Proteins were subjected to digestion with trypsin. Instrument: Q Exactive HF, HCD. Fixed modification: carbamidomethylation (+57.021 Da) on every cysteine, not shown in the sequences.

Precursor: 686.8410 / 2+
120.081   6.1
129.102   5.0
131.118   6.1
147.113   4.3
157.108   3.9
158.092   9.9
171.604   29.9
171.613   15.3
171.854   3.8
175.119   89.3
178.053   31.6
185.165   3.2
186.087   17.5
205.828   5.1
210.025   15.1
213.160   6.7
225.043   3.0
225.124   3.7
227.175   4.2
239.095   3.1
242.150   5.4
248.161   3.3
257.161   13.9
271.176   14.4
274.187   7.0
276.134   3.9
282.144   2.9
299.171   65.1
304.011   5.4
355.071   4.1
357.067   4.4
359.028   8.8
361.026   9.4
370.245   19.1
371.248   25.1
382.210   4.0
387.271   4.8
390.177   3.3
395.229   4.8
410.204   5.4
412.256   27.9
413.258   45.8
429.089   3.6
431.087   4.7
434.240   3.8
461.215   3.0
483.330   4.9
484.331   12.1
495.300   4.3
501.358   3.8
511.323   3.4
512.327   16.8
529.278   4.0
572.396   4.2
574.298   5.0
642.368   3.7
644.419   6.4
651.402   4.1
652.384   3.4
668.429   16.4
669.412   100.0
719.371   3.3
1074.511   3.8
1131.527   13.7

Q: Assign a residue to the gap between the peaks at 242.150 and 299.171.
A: For a gap of 57.021, the match is glycine (G), with residue mass 57.021.

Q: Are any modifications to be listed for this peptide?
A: No modification to report.

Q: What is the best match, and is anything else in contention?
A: LQGPEEGEVWTK (99%)

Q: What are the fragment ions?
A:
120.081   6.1 n/a
129.102   5.0 y1-18
131.118   6.1 n/a
147.113   4.3 y1
157.108   3.9 n/a
158.092   9.9 n/a
171.604   29.9 n/a
171.613   15.3 n/a
171.854   3.8 n/a
175.119   89.3 n/a
178.053   31.6 n/a
185.165   3.2 n/a
186.087   17.5 n/a
205.828   5.1 n/a
210.025   15.1 n/a
213.160   6.7 n/a
225.043   3.0 n/a
225.124   3.7 b2-17
227.175   4.2 n/a
239.095   3.1 n/a
242.150   5.4 b2
248.161   3.3 y2
257.161   13.9 n/a
271.176   14.4 a3
274.187   7.0 n/a
276.134   3.9 n/a
282.144   2.9 b3-17
299.171   65.1 b3
304.011   5.4 n/a
355.071   4.1 n/a
357.067   4.4 n/a
359.028   8.8 n/a
361.026   9.4 n/a
370.245   19.1 n/a
371.248   25.1 n/a
382.210   4.0 n/a
387.271   4.8 n/a
390.177   3.3 n/a
395.229   4.8 n/a
410.204   5.4 n/a
412.256   27.9 n/a
413.258   45.8 n/a
429.089   3.6 n/a
431.087   4.7 n/a
434.240   3.8 y3
461.215   3.0 n/a
483.330   4.9 n/a
484.331   12.1 n/a
495.300   4.3 n/a
501.358   3.8 n/a
511.323   3.4 n/a
512.327   16.8 n/a
529.278   4.0 n/a
572.396   4.2 n/a
574.298   5.0 n/a
642.368   3.7 n/a
644.419   6.4 n/a
651.402   4.1 n/a
652.384   3.4 n/a
668.429   16.4 n/a
669.412   100.0 n/a
719.371   3.3 y6
1074.511   3.8 y9
1131.527   13.7 y10

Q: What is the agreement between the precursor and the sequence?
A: From the calculated m/z, 686.8408, an error of +0.3 ppm follows.

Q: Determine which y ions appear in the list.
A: y1, y2, y3, y6, y9 and y10.

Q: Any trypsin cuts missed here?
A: None.